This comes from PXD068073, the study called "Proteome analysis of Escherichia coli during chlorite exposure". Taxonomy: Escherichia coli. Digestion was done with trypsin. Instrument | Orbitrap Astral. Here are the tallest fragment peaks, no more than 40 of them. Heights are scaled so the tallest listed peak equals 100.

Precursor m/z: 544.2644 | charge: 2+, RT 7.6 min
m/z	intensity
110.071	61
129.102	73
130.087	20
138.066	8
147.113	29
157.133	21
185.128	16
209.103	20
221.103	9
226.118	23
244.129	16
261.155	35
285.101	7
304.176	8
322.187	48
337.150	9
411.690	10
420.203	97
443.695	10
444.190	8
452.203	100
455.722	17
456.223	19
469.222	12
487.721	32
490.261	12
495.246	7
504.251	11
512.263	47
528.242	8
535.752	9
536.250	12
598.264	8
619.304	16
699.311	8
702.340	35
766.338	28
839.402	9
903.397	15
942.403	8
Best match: LAHM[Oxidation]ETQNK [99%]
Modifications: oxidation on M4; Theoretical neutral mass: 1086.5128 Da; Precursor error: +1.3 ppm; Source protein: Periplasmic chaperone Spy (spy, Q8XDZ4); Position in protein: 117-125; Taxon: Escherichia coli
Peak assignments:
- 452.203: y7(2+)
- 420.203: y7-64(2+)
- 129.102: y1-18
- 110.071: H immonium
- 322.187: b3
- 512.263: p-64(2+)
- 702.340: y6-64
- 261.155: y2
- 487.721: y8(2+)
- 147.113: y1
- 766.338: y6
- 157.133: a2
- 130.087: y1-17
- 209.103: int AH
- 456.223: y8-64(2+) isotope
- 455.722: y8-64(2+)
- 185.128: b2
- 244.129: y2-17
- 619.304: y5
- 903.397: y7
- 490.261: y4
- 469.222: b4
- 839.402: y7-64
- 535.752: p-17(2+)
- 304.176: b3-18
- 699.311: b6
- 598.264: b5
- 285.101: int HM[Oxidation]